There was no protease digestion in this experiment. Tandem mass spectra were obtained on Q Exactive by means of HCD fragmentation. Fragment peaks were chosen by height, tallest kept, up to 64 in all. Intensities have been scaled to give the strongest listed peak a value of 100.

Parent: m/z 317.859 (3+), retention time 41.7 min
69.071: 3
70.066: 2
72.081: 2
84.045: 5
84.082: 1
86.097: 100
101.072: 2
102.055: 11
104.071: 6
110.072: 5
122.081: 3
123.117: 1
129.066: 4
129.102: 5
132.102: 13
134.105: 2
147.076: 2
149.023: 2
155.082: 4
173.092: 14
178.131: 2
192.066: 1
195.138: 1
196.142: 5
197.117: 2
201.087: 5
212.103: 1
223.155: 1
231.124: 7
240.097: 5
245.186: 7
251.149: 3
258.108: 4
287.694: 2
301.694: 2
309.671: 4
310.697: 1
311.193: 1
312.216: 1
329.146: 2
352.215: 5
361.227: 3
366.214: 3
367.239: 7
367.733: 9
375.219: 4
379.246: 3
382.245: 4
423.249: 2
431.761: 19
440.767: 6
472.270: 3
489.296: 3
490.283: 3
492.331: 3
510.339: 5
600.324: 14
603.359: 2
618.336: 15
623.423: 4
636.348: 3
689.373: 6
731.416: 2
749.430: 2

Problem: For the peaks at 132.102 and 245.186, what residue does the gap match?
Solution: The difference is 113.084, which corresponds to leucine or isoleucine (L/I), residue mass 113.084.

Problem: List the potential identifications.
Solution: {"AEQIKHIL": "very high, 99%"}

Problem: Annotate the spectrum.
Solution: L/I immonium 86.097; y7-18(2+) 431.761; a2 173.092; y1 132.102; E immonium 102.055; y6-17(2+) 367.733; y2 245.186; b6-18 689.373; y7(2+) 440.767; int EQ-18 240.097; b2 201.087; H immonium 110.072; E-18 immonium 84.045; y4 510.339; int EQ 258.108; y3 382.245; y5 623.423; int HI 251.149; int IKH 379.246; y4-18 492.331; Q immonium 101.072; b3 329.146; K-17 immonium 84.082; int HI-28 223.155; y5(2+) 312.216

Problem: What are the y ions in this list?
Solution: y1, y2, y3, y4, y5 and y7.